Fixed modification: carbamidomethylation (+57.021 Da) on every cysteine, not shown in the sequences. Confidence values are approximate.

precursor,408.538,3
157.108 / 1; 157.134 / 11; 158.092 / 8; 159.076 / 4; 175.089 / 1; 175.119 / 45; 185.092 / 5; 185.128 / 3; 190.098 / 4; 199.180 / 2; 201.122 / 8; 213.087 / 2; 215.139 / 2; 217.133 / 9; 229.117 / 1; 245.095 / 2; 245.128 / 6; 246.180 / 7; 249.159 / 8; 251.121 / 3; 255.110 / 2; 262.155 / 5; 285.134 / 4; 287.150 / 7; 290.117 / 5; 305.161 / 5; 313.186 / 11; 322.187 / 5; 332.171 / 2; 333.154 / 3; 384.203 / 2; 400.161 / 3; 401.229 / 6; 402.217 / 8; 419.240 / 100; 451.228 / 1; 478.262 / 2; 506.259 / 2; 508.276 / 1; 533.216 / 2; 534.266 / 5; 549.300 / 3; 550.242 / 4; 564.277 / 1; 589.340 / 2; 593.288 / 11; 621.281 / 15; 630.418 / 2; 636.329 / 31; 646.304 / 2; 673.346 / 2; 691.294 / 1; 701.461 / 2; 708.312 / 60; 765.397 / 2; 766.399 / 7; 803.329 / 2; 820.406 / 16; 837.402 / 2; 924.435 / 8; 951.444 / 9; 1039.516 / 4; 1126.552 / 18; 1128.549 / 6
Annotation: y1 +R (175.119); y2 +F (322.187); y3 +P (419.240); y4 +D (534.266); y8 (1039.516); y9 +S (1126.552); b2 +PS (185.092); y1-H2O (157.108); y1-NH3 (158.092); y2-NH3 (305.161); y3-H2O (401.229); y3-NH3 (402.217); y5-NH3 (673.346); y6-NH3 (820.406); y7-NH3 (951.444); int. SA (159.076); int. DP (213.087); int. PF-CO (217.133); int. PF (245.128); int. SAM (290.117); int. MFRD (550.242)
Match: PSAMFRDPFR
Estimated confidence: very strong
Next best: none
Modifications: none; Chemical formula: C55H82N16O14S; Share of listed intensity explained: 51%; Cleavages seen: 6 of 9; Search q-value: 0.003; Precursor neutral mass: 1222.592 Da; Specificity: one end was not made by the enzyme; Order not fixed by the main ion series: A3-R6

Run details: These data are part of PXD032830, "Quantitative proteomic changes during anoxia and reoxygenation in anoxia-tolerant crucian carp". Proteins were proteolysed with trypsin. Tandem mass spectra were obtained on Q Exactive.